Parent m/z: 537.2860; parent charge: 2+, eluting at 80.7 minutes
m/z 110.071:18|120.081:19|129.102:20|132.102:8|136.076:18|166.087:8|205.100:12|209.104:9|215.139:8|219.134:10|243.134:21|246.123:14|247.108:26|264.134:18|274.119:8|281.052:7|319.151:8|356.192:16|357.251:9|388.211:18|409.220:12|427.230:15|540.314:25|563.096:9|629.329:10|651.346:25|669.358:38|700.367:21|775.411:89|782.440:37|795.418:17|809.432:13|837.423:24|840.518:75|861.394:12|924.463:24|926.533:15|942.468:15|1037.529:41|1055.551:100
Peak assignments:
132.10 y1
219.13 y2
356.19 y3
427.23 y4
540.31 y5
669.36 y6
782.44 y7
942.47 b8
409.22 y4-H2O
651.35 y6-H2O
274.12 b2-H2O
629.33 b5-H2O
700.37 b6-H2O
837.42 b7-H2O
924.46 b8-H2O
264.13 a2
110.07 immonium H
136.08 immonium Y
Top candidate: QYLELAHSL (prob. 99%)
Error: +2.0 ppm | Explained intensity: 38%

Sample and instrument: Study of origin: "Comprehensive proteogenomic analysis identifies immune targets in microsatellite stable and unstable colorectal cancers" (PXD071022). The sample under study is from Homo sapiens. The sample: material: primary tumor tissue (large intestine); clinical group: colorectal adenocarcinoma; extract: HLA class I peptides (W6/32 immunoprecipitation). Data were acquired on peptides that had not been treated with a protease. Acquisition instrument: Orbitrap Ascend.